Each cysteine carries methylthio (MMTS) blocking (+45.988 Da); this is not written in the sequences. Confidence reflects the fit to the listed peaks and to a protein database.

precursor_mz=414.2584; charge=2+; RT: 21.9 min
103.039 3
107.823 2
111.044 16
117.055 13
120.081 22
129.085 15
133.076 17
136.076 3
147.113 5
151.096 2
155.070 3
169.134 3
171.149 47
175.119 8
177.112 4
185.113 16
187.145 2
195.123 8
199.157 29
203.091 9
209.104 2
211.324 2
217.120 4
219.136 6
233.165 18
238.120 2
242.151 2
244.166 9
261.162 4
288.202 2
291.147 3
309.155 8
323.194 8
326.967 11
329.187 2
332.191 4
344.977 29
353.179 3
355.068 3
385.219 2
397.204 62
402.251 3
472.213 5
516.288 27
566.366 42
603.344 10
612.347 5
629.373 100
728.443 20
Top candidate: VVINNLR
Reliability: 99%
Mods: none; Formula: C36H66N12O10; Precursor error: -0.3 ppm; Explained intensity: 34%
Assigned peaks:
103.039 3 ?
107.823 2 ?
111.044 16 ?
117.055 13 ?
120.081 22 ?
129.085 15 ?
133.076 17 ?
136.076 3 ?
147.113 5 ?
151.096 2 ?
155.070 3 ?
169.134 3 ?
171.149 47 a2
175.119 8 y1
177.112 4 ?
185.113 16 ?
187.145 2 ?
195.123 8 ?
199.157 29 ?
203.091 9 ?
209.104 2 ?
211.324 2 ?
217.120 4 ?
219.136 6 ?
233.165 18 ?
238.120 2 ?
242.151 2 ?
244.166 9 ?
261.162 4 ?
288.202 2 y2
291.147 3 ?
309.155 8 ?
323.194 8 ?
326.967 11 ?
329.187 2 ?
332.191 4 ?
344.977 29 ?
353.179 3 ?
355.068 3 ?
385.219 2 y3-NH3
397.204 62 ?
402.251 3 y3
472.213 5 ?
516.288 27 y4
566.366 42 ?
603.344 10 ?
612.347 5 y5-NH3
629.373 100 y5
728.443 20 y6

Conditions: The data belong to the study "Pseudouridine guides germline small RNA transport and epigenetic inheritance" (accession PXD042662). Sample: Arabidopsis thaliana. Anti-GFP magnetic bead co-IP from GFP-NHP2 or Col-0 tissue; in-solution trypsin digestion (TCEP, MMTS); Evosep One 88 min gradient on C18 column; Orbitrap Exploris 480, positive mode DDA, HCD. Sample conditions: extract: anti-GFP immunoprecipitation. Digestion was done with trypsin. Measured on Orbitrap Exploris 480.